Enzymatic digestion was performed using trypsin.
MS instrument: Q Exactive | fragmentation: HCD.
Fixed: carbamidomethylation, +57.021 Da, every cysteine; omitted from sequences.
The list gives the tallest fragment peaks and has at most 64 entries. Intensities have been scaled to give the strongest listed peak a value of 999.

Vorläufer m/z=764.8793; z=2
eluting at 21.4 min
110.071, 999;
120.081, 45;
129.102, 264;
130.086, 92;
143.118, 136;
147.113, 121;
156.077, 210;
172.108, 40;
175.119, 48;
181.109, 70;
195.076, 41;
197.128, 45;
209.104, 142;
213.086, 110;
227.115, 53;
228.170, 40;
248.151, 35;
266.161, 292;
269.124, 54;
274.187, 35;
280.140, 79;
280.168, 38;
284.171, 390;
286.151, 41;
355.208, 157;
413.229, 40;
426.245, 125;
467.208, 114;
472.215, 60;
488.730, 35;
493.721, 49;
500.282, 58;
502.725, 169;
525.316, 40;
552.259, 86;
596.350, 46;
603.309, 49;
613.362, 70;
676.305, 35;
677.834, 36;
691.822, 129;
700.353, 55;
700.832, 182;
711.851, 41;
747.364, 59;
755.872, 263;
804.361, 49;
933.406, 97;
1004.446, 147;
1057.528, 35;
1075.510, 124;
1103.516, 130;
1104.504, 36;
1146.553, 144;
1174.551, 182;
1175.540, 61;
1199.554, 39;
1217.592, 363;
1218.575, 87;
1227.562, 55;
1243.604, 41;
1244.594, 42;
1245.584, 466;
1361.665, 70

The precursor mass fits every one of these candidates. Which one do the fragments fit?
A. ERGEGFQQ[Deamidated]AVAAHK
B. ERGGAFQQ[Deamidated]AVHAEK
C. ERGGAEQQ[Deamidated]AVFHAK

A

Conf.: 95%
Lower-ranked matches: ERGEGFQ[Deamidated]QAVAAHK (prob. 5%)
Fragment assignments, assuming the first: 110.07 = imm H, 120.08 = imm F, 129.10 = y1-H2O, 130.09 = y1-NH3, 147.11 = y1, 181.11 = int. AH-CO, 209.10 = int. AH, 266.16 = y2-H2O, 269.12 = b2-NH3, 280.14 = int. AAH, 284.17 = y2, 286.15 = b2, 355.21 = y3, 426.25 = y4, 467.21 = b8^2+, 472.22 = b4, 493.72 = b9-H2O^2+, 502.73 = b9^2+, 525.32 = y5, 552.26 = b10^2+, 596.35 = y6, 676.31 = b6, 691.82 = b13^2+, 700.35 = y13^2+, 755.87 = precursor-H2O^2+, 804.36 = b7, 933.41 = b8, 1004.45 = b9, 1075.51 = a10, 1103.52 = b10, 1146.55 = a11, 1174.55 = b11, 1217.59 = a12, 1243.60 = y12, 1245.58 = b12